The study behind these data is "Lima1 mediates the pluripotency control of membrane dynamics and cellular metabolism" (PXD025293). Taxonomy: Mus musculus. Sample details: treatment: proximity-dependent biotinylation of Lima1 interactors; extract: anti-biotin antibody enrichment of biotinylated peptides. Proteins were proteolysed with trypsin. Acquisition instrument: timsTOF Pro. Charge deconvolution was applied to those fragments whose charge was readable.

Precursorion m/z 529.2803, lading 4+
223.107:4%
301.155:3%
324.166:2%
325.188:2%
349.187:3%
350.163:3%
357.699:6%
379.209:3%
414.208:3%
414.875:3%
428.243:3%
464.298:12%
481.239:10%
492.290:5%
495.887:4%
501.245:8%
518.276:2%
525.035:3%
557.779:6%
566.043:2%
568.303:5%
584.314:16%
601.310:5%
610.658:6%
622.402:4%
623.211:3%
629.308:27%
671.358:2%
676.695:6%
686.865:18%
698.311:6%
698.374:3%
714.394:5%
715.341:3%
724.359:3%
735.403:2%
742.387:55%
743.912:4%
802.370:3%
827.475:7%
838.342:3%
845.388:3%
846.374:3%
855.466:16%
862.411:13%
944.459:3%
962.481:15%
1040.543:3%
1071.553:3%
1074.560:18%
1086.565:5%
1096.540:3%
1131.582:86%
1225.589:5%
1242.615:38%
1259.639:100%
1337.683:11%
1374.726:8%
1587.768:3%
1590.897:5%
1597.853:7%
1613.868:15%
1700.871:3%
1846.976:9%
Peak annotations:
y5	715.341
y6 +F	862.411
y7(2+) +V	481.239
y8 +I	1074.560
y9 +G	1131.582
y10 +Q	1259.639
y11(2+) +L	686.865
y13 +QI	1613.868
y14(3+) +H	584.314
b4	501.245
b5 +Q	629.308
b6 +I	742.387
b7 +L	855.466
b7(2+)	428.243
b9 +QG	1040.543
y5-NH3	698.311
y6-NH3	845.388
y7-NH3	944.459
y9-NH3(2+)	557.779
y10-NH3	1242.615
y15-NH3	1846.976
a2	223.107
a5	601.310
a6	714.394
a7	827.475
internal LHQ	379.209
internal LHQI	492.290
Proposed peptides:
1. SYLHQILQGIVFC[+57.0215]HSRR [firm, 99%]
Mods: carbamidomethylation on C13; Formula: C94H148N30O24S; Theoretical neutral mass: 2113.1003 Da; Error: -3.9 ppm; Precursor neutral mass: 2113.092 Da; Stretches of unproven order: S1-L3, C13-R17